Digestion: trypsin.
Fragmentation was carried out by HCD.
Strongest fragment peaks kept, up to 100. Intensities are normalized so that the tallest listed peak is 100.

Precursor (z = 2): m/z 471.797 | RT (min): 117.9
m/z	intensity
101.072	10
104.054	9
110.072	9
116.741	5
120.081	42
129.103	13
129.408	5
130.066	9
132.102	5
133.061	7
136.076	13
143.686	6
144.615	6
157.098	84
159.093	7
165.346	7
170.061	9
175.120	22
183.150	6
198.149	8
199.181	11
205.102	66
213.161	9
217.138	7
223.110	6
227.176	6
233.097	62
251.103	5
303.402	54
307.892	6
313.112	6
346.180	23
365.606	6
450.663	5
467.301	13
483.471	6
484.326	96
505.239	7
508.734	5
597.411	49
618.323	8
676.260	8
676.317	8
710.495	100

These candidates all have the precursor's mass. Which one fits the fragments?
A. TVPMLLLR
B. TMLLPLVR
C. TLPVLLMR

B, peptide TMLLPLVR. The matched b and y ions number 1 for A, 6 for B and 1 for C.

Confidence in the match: high, 95%
Fragment ions: 710.495 is y6 | 484.326 is y4 | 205.102 is a2 | 233.097 is b2 | 597.411 is y5 | 346.180 is b3 | 175.120 is y1 | 467.301 is y4-NH3 | 199.181 is int. LL-CO | 104.054 is immonium M | 213.161 is int. LV | 227.176 is int. LL